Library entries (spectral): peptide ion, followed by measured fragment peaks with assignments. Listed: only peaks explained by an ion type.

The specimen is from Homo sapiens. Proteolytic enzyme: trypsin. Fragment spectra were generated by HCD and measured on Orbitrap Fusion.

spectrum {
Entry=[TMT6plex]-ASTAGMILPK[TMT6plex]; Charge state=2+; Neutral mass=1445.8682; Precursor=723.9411
ProductMz | height (%) | label
----- | ----- | -----
230.170 | 100 | intact tag
273.212 | 7 | a1+
301.207 | 13 | b1+
376.275 | 40 | y1+
388.239 | 7 | b2+
473.328 | 59 | y2+
489.286 | 7 | b3+
560.324 | 7 | b4+
586.409 | 10 | y3+
617.341 | 14 | b5+
699.489 | 4 | y4+
720.388 | 8 | a6+
748.383 | 28 | b6+
861.473 | 30 | b7+
974.550 | 19 | b8+
}
Est. probability: 99%

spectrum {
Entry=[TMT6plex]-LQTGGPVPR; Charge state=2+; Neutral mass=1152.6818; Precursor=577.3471
ProductMz | height (%) | label
----- | ----- | -----
158.092 | 11 | y1-NH3+
175.117 | 15 | y1+
230.170 | 100 | intact tag
255.144 | 51 | y2-NH3+
272.170 | 16 | y2+
315.257 | 25 | a1+
343.253 | 25 | b1+
471.310 | 19 | b2+
572.356 | 11 | b3+
582.328 | 14 | y6+
629.376 | 11 | b4+
683.381 | 9 | y7+
686.401 | 63 | b5+
811.435 | 22 | y8+
854.523 | 23 | a7+
882.516 | 23 | b7+
}
Est. probability: 99%

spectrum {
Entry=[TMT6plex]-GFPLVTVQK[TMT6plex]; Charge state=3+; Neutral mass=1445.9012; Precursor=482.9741
ProductMz | height (%) | label
----- | ----- | -----
120.081 | 8 | F immonium
173.128 | 28 | internal VT-CO
183.113 | 7 | internal VT-H2O
201.122 | 9 | internal VT
228.133 | 2 | internal VQ
230.170 | 30 | intact tag
244.158 | 9 | y2-NH3++
252.670 | 2 | y2++
287.191 | 10 | b1+
376.275 | 53 | y1+
406.265 | 15 | a2+
434.259 | 100 | b2+
486.322 | 7 | y2-H2O+
487.309 | 25 | y2-NH3+
504.333 | 74 | y2+
531.311 | 15 | b3+
603.401 | 16 | y3+
616.402 | 25 | a4+
644.394 | 86 | b4+
704.447 | 19 | y4+
715.469 | 11 | a5+
743.463 | 17 | b5+
803.512 | 3 | y5+
826.496 | 14 | b6-H2O+
844.514 | 7 | b6+
}
Est. probability: 99%

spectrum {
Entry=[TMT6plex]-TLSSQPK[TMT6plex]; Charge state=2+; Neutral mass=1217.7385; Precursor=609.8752
ProductMz | height (%) | label
----- | ----- | -----
230.170 | 100 | intact tag
331.217 | 35 | b1+
376.276 | 41 | y1+
444.303 | 8 | b2+
473.328 | 49 | y2+
531.334 | 6 | b3+
600.867 | 8 | p-H2O++
601.374 | 10 | p-H2O++ 13C
618.365 | 12 | b4+
718.430 | 8 | a5+
746.424 | 23 | b5+
775.442 | 12 | y5+
888.534 | 6 | y6+
}
Est. probability: 99%

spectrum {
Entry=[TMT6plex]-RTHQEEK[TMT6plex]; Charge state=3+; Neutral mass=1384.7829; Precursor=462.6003
ProductMz | height (%) | label
----- | ----- | -----
230.169 | 100 | intact tag
304.179 | 18 | b3-NH3++
312.691 | 59 | b3++
368.209 | 43 | b4-NH3++
372.707 | 20 | y4-H2O++
376.275 | 59 | y1+
376.719 | 19 | b4++
441.249 | 19 | b5++
450.245 | 25 | y5++
456.925 | 53 | p-NH3+++
470.291 | 28 | b2-NH3+
491.766 | 22 | y6-H2O++
505.320 | 78 | y2+
624.380 | 21 | b3+
634.360 | 62 | y3+
745.393 | 20 | y4-NH3+
762.413 | 36 | y4+
}
Est. probability: 99%